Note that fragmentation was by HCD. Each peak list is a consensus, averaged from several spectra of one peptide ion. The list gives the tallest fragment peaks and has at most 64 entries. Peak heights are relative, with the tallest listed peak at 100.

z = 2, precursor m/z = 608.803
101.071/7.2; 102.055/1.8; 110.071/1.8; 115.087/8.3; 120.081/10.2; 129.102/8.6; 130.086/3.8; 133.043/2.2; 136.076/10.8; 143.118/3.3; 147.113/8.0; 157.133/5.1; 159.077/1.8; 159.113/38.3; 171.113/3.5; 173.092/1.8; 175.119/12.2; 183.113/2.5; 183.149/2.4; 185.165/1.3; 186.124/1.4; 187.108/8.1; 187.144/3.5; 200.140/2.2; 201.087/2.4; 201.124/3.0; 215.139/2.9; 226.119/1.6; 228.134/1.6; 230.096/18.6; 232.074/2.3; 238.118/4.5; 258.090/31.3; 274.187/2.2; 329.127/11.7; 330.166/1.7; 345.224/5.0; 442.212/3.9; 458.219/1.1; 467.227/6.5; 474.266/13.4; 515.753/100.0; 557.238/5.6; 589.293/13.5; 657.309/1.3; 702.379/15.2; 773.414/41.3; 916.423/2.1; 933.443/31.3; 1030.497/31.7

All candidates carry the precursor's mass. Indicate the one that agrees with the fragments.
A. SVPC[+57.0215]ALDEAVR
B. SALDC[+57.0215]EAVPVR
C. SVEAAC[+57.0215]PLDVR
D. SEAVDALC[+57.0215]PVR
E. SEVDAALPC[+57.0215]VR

SVPC[+57.0215]ALDEAVR, candidate A. Counting the matched b and y ions gives 12 for A, 3 for B, 6 for C, 2 for D and 2 for E.

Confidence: 99%
Labelled peaks:
- y1, 175.119
- y2, 274.187
- y3, 345.224
- y4, 474.266
- y5, 589.293
- y6, 702.379
- y7, 773.414
- y8, 933.443
- y8++, 467.227
- y9, 1030.497
- y9++, 515.753
- b2, 187.108
- y8-NH3, 916.423
- y8-H2O++, 458.219
- a2, 159.113
- int AV-CO, 143.118
- int AV, 171.113
- int EA-CO, 173.092
- int EA, 201.087
- int PC[+57.0215]-CO, 230.096
- int C[+57.0215]A, 232.074
- int PC[+57.0215], 258.090
- int PC[+57.0215]A, 329.127
- int PC[+57.0215]AL, 442.212
- int PC[+57.0215]ALD, 557.238
- immonium E, 102.055
- immonium C(cam), 133.043